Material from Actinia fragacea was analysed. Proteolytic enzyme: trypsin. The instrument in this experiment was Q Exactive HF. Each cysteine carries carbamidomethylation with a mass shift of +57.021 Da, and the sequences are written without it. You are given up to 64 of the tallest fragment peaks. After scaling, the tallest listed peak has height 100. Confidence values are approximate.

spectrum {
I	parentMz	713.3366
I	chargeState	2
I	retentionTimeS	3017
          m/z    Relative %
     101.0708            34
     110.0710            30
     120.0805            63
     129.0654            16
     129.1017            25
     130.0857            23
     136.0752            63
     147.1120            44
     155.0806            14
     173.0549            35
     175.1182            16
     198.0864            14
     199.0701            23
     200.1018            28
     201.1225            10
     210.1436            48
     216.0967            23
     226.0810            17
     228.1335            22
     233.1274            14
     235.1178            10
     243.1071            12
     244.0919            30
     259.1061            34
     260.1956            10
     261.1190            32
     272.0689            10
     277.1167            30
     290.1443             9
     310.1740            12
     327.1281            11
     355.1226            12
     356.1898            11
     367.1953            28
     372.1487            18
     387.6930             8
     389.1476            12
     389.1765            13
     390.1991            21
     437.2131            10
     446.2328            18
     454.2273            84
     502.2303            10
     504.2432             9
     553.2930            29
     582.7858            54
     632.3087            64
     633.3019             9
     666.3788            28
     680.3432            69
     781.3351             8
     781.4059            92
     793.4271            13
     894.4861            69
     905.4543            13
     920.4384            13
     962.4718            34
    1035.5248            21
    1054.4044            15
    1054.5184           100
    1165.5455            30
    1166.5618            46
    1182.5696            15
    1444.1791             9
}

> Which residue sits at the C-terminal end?
Lysine, symbol K.

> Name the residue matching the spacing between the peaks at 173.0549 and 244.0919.
Between the peaks lies a gap of 71.0370, matching alanine (A), for which the residue mass is 71.0371.

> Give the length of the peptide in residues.
Number of residues: 13.

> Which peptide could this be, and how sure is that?
N[Deamidated]GAQCIDLVSGYK
Assignment confidence: 0.95

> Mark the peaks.
y9+ = 1054.5184; y7+ = 781.4059; y4+ = 454.2273; y8+ = 894.4861; immonium Y = 136.0752; y10-H2O++ = 582.7858; y1+ = 147.1120; b2+ = 173.0549; immonium Q = 101.0708; b3+ = 244.0919; y10-NH3+ = 1165.5455; y5+ = 553.2930; y3+ = 367.1953; internal-AQ = 200.1018; y6+ = 666.3788; y1-H2O+ = 129.1017; y1-NH3+ = 130.0857; a3+ = 216.0967; b4+ = 372.1487; b3-H2O+ = 226.0810; internal-GA = 129.0654; y10+ = 1182.5696; internal-CID = 389.1476; y2+ = 310.1740; b4-NH3+ = 355.1226; internal-CIDL = 502.2303